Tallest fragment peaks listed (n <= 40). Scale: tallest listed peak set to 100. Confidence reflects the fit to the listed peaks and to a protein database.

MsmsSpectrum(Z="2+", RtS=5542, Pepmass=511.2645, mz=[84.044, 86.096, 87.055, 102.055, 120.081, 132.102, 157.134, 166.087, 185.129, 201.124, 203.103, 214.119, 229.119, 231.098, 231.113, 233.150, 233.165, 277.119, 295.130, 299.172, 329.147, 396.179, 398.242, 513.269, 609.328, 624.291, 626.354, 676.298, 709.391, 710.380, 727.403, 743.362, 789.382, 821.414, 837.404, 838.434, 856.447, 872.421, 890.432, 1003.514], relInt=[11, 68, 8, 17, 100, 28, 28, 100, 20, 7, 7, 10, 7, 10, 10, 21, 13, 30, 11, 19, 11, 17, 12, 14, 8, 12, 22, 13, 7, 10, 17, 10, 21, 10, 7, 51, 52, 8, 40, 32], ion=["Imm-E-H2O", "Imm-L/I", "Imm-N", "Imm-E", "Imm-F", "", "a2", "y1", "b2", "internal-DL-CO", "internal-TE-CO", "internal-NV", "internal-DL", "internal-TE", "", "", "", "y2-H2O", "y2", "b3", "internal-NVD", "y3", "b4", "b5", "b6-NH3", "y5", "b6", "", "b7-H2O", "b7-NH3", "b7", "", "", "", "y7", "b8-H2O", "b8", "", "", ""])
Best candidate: ALNVDLTEF, 0.99
Precursor error: +1.6 ppm
Explained intensity: 77%
Backbone bonds with an ion: 7 of 8
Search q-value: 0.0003
Order taken from the database: A1-L2

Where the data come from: Derived from Homo sapiens. The sample: run type: fraction series; strain: SK-N-MC expressing HLA-A*02:01; material: cells; health: Ewing sarcoma; treatment: untreated; extract: HLA class I peptides (bb7.2 immunoprecipitation); fraction: 7. No enzymatic digestion preceded the measurement of these peptides. The spectra were recorded on Orbitrap Fusion.